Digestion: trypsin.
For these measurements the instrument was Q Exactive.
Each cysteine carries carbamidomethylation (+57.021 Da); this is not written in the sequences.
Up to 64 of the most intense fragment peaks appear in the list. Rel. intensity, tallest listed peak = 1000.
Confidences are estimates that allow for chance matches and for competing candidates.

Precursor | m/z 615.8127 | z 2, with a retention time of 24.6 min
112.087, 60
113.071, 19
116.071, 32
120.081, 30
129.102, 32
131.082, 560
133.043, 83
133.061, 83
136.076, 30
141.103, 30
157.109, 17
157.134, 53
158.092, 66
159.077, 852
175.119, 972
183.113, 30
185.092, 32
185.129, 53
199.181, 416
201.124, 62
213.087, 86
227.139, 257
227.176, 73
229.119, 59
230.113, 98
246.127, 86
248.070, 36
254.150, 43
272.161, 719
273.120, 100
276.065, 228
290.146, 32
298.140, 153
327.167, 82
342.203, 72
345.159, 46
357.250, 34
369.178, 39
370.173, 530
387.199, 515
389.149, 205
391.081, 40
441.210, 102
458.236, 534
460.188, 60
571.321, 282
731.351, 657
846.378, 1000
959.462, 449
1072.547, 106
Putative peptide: SALIDCLAPDR (99%)
Modified residues: only the fixed ones
Share of listed intensity explained: 90%
Cleavages seen: 9 of 10
Precursor neutral mass: 1229.611 Da
Labelled peaks:
112.087, 60 imm R-NH3
113.071, 19 unknown
116.071, 32 unknown
120.081, 30 unknown
129.102, 32 unknown
131.082, 560 a2+
133.043, 83 imm C(cam)
133.061, 83 unknown
136.076, 30 unknown
141.103, 30 unknown
157.109, 17 y1-H2O+
157.134, 53 int. AL-CO
158.092, 66 y1-NH3+
159.077, 852 b2+
175.119, 972 y1+
183.113, 30 unknown
185.092, 32 int. PD-CO
185.129, 53 int. AL
199.181, 416 int. LI-CO
201.124, 62 int. ID-CO
213.087, 86 int. PD
227.139, 257 unknown
227.176, 73 int. LI
229.119, 59 int. ID
230.113, 98 unknown
246.127, 86 unknown
248.070, 36 int. DC-CO
254.150, 43 b3-H2O+
272.161, 719 b3+
273.120, 100 y2-NH3+
276.065, 228 int. DC
290.146, 32 y2+
298.140, 153 unknown
327.167, 82 unknown
342.203, 72 int. LID
345.159, 46 int. CLA
357.250, 34 unknown
369.178, 39 unknown
370.173, 530 y3-NH3+
387.199, 515 y3+
389.149, 205 int. IDC
391.081, 40 unknown
441.210, 102 y4-NH3+
458.236, 534 y4+
460.188, 60 int. DCLA
571.321, 282 y5+
731.351, 657 y6+
846.378, 1000 y7+
959.462, 449 y8+
1072.547, 106 y9+